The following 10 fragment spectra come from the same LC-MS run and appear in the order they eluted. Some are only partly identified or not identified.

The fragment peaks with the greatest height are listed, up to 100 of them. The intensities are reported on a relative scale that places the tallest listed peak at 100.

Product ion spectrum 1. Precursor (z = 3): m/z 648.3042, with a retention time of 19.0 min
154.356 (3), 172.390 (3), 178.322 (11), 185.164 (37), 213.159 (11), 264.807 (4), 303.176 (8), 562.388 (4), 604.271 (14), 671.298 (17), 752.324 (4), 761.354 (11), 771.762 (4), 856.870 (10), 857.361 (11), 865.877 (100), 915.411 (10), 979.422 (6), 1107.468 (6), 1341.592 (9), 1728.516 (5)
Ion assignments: 303.176 y_2, 761.354 y_7, 979.422 y_8, 1341.592 y_11, 671.298 y_11²⁺, 865.877 y_15²⁺, 915.411 y_16²⁺, 213.159 b_2, 856.870 y_15-H2O²⁺, 857.361 y_15-NH3²⁺, 185.164 a_2
Interpretation: IVSSNTPHQW[Dioxidation]AGTNDQR (prob. 0.40) or another sequence or form (prob. 0.60)

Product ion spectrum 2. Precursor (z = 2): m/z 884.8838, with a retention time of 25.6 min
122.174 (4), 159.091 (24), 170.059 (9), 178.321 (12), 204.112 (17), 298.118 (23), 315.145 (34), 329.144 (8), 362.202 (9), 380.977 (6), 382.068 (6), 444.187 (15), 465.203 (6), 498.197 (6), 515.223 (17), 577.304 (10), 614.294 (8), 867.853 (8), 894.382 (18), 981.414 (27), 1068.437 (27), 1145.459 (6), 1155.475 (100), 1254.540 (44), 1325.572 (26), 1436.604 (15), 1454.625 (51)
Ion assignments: 362.202 y_4, 577.304 y_6, 894.382 y_9, 981.414 y_10, 1068.437 y_11, 1155.475 y_12, 1254.540 y_13, 1325.572 y_14, 1454.625 y_15, 315.145 b_2, 444.187 b_3, 515.223 b_4, 614.294 b_5, 1436.604 y_15-H2O, 298.118 b_2-NH3, 498.197 b_4-NH3, 329.144 internal QEA, 159.091 imm. W
Interpretation: WQEAVSSSSDDSQGASK (prob. 0.99)

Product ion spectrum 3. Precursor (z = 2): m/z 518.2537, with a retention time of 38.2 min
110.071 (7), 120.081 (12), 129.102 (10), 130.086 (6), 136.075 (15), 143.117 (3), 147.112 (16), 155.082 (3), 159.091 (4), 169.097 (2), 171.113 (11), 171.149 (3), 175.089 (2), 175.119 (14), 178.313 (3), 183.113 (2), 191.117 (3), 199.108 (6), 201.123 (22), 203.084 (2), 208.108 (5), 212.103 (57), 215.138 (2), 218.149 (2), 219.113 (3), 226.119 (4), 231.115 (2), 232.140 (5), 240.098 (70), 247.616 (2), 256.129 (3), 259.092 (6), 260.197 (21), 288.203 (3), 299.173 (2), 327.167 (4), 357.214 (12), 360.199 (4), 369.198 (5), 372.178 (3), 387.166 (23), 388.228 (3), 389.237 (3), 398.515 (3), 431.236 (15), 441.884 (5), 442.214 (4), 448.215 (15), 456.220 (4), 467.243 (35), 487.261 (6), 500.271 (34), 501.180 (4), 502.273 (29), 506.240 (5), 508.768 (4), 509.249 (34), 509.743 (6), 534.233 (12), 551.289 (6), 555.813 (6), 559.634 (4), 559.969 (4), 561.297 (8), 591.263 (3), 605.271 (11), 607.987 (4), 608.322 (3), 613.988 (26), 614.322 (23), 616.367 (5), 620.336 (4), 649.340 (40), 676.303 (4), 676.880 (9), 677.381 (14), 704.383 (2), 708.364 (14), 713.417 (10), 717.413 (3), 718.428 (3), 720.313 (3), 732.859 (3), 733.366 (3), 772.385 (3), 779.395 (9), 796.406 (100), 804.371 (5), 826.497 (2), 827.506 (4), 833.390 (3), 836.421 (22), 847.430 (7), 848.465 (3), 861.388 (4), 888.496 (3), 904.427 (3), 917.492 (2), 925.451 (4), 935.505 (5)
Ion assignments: 175.119 y_1, 232.140 y_2, 360.199 y_3, 431.236 y_4, 502.273 y_5, 649.340 y_6, 796.406 y_7, 240.098 b_2, 387.166 b_3, 534.233 b_4, 605.271 b_5, 676.303 b_6, 804.371 b_7, 861.388 b_8, 212.103 a_2, 506.240 a_4, 833.390 a_8, 509.249 p-H2O²⁺, 509.743 p-NH3²⁺, 191.117 internal FA-CO, 219.113 internal FA, 120.081 imm. F
Interpretation: QE[Dehydrated]FFAAQGR (prob. 0.70) or another sequence or form (prob. 0.30)

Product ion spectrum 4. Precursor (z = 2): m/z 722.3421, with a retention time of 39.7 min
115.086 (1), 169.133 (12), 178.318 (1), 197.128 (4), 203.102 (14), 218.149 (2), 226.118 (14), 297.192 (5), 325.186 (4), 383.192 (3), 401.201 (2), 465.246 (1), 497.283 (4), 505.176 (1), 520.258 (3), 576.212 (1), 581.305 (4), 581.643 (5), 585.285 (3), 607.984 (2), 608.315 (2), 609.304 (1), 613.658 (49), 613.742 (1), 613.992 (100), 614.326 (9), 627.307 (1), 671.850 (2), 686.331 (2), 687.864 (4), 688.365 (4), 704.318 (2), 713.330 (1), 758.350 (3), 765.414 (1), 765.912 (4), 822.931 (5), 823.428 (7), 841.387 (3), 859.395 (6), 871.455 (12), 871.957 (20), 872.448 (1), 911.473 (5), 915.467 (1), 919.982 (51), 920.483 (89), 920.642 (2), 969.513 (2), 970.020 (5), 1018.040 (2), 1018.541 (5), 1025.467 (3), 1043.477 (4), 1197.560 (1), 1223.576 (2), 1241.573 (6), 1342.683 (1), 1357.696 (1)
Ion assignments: 203.102 y_2, 401.201 y_4, 585.285 y_6, 686.331 y_7, 627.307 b_6, 758.350 b_7, 859.395 b_8, 1043.477 b_10, 1241.573 b_12, 383.192 y_4-H2O, 841.387 b_8-H2O, 1025.467 b_10-H2O, 1223.576 b_12-H2O, 713.330 p-H2O²⁺
Interpretation: HTSSTLMTPSPTPS (prob. 0.90)

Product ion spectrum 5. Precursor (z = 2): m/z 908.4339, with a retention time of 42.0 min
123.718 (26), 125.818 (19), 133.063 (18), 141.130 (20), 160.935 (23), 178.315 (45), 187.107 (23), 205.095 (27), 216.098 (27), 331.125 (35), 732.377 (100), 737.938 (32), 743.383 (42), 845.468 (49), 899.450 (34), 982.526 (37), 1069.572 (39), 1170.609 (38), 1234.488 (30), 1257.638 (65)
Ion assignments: 732.377 y_8, 845.468 y_9, 982.526 y_10, 1069.572 y_11, 1170.609 y_12, 1257.638 y_13, 743.383 y_15²⁺, 216.098 b_2, 331.125 b_3
Interpretation: NTDVESTSHLGAGGAFPR (prob. 0.90)

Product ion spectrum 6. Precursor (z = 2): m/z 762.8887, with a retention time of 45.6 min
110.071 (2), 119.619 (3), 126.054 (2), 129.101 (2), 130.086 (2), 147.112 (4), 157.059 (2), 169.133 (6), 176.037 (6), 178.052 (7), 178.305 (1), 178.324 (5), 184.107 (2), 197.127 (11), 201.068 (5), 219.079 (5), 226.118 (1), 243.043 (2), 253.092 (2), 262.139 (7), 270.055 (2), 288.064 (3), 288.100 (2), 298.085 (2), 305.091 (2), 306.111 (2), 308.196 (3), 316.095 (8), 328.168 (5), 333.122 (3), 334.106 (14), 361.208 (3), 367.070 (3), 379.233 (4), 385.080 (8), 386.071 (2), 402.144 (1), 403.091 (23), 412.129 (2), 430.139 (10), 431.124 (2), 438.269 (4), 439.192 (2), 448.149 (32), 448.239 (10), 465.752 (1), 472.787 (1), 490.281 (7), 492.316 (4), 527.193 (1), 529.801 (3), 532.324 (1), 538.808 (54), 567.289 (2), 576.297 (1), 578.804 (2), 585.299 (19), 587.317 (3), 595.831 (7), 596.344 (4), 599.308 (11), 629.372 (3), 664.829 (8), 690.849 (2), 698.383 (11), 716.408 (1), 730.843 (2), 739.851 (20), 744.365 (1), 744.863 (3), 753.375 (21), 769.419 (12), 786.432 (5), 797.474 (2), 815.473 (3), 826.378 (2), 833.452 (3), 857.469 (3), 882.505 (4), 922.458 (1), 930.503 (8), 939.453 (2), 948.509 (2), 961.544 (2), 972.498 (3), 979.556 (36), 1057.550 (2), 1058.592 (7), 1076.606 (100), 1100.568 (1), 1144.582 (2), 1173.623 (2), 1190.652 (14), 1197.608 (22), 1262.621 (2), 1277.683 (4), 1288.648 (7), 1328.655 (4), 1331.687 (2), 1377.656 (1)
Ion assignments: 147.112 y_1, 576.297 y_5, 786.432 y_7, 857.469 y_8, 972.498 y_9, 1100.568 y_10, 1197.608 y_11, 599.308 y_11²⁺, 1328.655 y_12, 664.829 y_12²⁺, 197.127 b_2, 328.168 b_3, 129.101 y_1-H2O, 130.086 y_1-NH3, 169.133 a_2
Interpretation: PVMPQDAPLTAQEK (prob. 0.90)

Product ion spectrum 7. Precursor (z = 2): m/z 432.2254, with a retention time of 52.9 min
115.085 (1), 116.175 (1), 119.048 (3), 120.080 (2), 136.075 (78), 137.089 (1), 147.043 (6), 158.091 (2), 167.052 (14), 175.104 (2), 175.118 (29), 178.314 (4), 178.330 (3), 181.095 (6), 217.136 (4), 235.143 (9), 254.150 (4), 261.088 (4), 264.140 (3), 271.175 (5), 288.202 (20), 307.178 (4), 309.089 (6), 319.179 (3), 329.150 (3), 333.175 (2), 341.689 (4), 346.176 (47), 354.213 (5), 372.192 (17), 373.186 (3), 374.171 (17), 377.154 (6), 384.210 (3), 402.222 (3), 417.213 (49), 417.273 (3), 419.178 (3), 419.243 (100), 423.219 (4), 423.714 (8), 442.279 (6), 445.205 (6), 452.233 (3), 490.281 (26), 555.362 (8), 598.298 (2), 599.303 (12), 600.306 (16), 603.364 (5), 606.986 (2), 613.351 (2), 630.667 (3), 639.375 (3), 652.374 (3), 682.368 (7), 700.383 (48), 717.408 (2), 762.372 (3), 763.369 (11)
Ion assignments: 175.118 y_1, 288.202 y_2, 419.243 y_3, 490.281 y_4, 603.364 y_5, 700.383 y_6, 261.088 b_2, 374.171 b_3, 445.205 b_4, 158.091 y_1-NH3, 271.175 y_2-NH3, 402.222 y_3-NH3, 346.176 a_3, 417.213 a_4, 423.219 p-H2O²⁺, 423.714 p-NH3²⁺, 136.075 imm. Y
Interpretation: YN[Ammonia-loss]LAMLR (prob. 0.75) or another sequence or form (prob. 0.25)

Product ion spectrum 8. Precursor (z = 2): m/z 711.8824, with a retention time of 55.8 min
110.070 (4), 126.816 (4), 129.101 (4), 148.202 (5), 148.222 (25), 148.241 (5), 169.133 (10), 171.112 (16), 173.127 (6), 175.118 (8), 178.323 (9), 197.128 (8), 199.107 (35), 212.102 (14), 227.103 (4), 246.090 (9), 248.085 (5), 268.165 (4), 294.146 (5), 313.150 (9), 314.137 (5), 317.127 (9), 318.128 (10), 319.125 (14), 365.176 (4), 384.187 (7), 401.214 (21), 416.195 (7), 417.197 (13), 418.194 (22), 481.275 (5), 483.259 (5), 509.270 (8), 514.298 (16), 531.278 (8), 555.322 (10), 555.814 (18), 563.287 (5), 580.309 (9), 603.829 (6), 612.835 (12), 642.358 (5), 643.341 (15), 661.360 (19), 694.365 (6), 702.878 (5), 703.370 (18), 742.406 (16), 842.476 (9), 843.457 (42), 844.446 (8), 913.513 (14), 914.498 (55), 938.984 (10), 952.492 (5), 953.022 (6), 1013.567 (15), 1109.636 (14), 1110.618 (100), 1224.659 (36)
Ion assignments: 175.118 y_1, 401.214 y_3, 514.298 y_4, 643.341 y_5, 742.406 y_6, 843.457 y_7, 914.498 y_8, 1013.567 y_9, 1110.618 y_10, 555.814 y_10²⁺, 1224.659 y_11, 612.835 y_11²⁺, 661.360 y_12²⁺, 199.107 b_2, 313.150 b_3, 509.270 b_5, 580.309 b_6, 384.187 y_3-NH3, 603.829 y_11-H2O²⁺, 563.287 b_6-NH3, 171.112 a_2, 481.275 a_5, 702.878 p-H2O²⁺, 703.370 p-NH3²⁺, 169.133 internal PV-CO, 197.128 internal PV, 212.102 internal PN, 227.103 internal PE, 268.165 internal PVA
Interpretation: TPNPVATVQ[Deamidated]LPER (prob. 0.98)

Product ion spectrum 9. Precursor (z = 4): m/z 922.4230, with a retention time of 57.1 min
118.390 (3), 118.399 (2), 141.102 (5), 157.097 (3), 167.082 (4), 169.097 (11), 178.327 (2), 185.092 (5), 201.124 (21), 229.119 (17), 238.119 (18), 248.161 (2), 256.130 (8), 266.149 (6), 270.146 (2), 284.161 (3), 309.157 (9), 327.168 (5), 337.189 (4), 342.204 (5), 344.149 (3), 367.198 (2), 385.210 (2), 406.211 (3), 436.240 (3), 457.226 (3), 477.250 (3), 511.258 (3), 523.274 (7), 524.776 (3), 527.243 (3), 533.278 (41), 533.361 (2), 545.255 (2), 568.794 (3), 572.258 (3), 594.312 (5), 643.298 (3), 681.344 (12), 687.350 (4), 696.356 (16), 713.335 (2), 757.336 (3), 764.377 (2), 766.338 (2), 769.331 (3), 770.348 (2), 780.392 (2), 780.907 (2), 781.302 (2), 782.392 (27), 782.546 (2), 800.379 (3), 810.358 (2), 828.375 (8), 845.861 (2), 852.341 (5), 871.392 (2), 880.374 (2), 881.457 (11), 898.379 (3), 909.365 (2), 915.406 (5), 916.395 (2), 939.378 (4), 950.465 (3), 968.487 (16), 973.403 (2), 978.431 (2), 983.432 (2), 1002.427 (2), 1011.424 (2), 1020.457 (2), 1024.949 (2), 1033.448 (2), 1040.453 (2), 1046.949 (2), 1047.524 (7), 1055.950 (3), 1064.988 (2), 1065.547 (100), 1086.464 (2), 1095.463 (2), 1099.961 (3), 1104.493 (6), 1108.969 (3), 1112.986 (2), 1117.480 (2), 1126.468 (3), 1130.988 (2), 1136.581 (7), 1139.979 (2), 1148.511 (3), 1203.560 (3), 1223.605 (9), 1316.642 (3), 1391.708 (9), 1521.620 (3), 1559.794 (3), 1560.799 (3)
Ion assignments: none
Interpretation: no confident match

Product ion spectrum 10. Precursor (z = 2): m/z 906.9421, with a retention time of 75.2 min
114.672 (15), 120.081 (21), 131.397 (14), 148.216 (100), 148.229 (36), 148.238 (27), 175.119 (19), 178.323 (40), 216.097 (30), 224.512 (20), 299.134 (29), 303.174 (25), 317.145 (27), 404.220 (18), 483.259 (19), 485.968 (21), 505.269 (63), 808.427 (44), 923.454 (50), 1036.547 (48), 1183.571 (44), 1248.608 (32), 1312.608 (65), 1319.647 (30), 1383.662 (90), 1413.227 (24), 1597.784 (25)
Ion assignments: 175.119 y_1, 303.174 y_2, 404.220 y_3, 505.269 y_4, 808.427 y_6, 923.454 y_7, 1036.547 y_8, 1183.571 y_9, 1312.608 y_10, 1383.662 y_11, 1597.784 y_13, 216.097 b_2, 317.145 b_3, 1248.608 y_10-CH4SO, 1319.647 y_11-CH4SO, 299.134 b_3-H2O, 483.259 b_5-H2O
Interpretation: SQTLAEM[Oxidation]LDW[Trp->Kynurenin]ITTQR (prob. 0.90)

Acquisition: Species listed for the study: Yarrowia lipolytica and Rhodotorula toruloides. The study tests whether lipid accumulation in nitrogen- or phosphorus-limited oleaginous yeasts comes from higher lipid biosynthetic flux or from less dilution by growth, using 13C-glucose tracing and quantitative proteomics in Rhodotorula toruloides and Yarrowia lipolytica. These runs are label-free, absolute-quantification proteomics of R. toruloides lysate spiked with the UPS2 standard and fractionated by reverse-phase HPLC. The sample: strain: IFO0880; material: cells; method: label-free data-dependent acquisition, Orbitrap Fusion Lumos. Protease: trypsin. Acquired with HCD fragmentation.